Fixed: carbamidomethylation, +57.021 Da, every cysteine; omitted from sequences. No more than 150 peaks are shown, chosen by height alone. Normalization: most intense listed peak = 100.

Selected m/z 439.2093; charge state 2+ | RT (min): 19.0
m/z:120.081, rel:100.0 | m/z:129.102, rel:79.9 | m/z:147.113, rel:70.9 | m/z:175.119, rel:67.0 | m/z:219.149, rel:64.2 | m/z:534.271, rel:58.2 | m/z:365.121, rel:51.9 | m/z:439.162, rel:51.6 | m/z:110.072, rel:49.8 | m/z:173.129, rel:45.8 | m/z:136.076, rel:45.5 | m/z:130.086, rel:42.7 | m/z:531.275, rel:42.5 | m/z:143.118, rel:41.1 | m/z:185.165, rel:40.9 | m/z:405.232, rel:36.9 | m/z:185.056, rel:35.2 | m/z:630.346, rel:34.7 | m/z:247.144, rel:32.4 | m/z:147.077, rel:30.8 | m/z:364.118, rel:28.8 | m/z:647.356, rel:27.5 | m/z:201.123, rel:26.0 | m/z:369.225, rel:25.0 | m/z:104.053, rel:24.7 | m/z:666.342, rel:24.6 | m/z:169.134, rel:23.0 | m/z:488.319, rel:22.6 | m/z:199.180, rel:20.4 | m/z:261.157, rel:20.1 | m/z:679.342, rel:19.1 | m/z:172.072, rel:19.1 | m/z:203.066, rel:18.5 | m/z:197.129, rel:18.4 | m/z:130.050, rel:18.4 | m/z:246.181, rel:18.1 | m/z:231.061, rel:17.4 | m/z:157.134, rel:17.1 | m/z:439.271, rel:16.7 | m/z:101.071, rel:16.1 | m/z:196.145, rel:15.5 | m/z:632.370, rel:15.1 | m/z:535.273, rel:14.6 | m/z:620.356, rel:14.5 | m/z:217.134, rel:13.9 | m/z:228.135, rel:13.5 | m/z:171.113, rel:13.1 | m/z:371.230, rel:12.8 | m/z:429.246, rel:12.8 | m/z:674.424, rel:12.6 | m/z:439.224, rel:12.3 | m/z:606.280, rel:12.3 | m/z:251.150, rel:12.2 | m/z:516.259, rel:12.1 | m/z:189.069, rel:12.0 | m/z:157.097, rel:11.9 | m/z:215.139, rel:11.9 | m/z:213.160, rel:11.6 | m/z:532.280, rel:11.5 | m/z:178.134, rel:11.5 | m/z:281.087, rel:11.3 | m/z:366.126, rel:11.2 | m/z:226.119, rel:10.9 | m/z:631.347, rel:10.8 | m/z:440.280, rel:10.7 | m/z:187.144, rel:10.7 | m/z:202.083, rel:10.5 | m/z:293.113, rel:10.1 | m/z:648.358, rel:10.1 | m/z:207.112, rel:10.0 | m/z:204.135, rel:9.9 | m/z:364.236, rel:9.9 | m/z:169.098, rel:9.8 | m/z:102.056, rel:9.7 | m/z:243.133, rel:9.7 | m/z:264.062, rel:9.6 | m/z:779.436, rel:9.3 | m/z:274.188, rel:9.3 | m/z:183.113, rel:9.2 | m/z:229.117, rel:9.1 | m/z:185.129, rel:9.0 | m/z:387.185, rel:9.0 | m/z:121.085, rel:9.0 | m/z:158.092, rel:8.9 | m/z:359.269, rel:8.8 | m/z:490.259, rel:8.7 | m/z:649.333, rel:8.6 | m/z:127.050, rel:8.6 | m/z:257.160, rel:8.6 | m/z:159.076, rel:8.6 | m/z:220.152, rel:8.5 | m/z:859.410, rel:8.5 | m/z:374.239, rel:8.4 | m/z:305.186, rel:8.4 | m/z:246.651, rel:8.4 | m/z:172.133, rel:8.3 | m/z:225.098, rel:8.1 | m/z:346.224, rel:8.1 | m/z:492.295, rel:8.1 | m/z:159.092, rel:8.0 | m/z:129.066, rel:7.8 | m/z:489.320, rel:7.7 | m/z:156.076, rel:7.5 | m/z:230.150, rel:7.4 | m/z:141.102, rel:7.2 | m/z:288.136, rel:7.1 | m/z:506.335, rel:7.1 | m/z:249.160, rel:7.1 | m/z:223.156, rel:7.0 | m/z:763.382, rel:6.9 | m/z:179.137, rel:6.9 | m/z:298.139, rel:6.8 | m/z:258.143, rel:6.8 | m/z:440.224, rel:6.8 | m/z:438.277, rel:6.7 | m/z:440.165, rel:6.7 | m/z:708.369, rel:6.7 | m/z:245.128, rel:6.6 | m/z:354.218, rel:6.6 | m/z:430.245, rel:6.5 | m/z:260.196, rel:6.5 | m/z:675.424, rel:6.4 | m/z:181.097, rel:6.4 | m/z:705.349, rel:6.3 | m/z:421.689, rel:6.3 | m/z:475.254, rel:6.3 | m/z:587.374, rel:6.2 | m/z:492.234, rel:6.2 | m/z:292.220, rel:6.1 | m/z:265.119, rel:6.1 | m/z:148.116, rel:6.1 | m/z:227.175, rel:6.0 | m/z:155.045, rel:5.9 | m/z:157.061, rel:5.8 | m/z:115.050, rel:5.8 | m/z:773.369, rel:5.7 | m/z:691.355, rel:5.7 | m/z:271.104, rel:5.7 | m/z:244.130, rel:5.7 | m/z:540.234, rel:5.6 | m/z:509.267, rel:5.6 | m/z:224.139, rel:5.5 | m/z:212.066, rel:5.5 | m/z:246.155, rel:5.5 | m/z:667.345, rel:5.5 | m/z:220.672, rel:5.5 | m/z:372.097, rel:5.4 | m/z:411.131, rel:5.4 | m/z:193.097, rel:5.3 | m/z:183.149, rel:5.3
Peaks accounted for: 102.056 is Imm-E, 104.053 is Imm-M, 158.092 is y1-NH3, 175.119 is y1, 203.066 is a2, 231.061 is b2, 257.160 is y2-NH3, 274.188 is y2, 405.232 is y3, 516.259 is y4-H2O, 534.271 is y4, 535.273 is y4+i, 647.356 is y5, 648.358 is y5+i
Plausible peptides:
- DDLEMVR (high)
PTMs: none
Formula: C35H60N10O14S
Calculated monoisotopic mass: 876.4011 Da
Bond coverage: 5 of 6
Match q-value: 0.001
Precursor neutral mass: 876.404 Da
Stretches of unproven order: none

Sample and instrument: The sample originates from Arabidopsis thaliana. The sample: material: anthers; time: flower stage 12-15; genotype: QQS overexpression (35S:QQS-GFP); extract: anti-GFP immunoprecipitation. The digestion used trypsin. Instrument used: LTQ. Fragmentation used: HCD.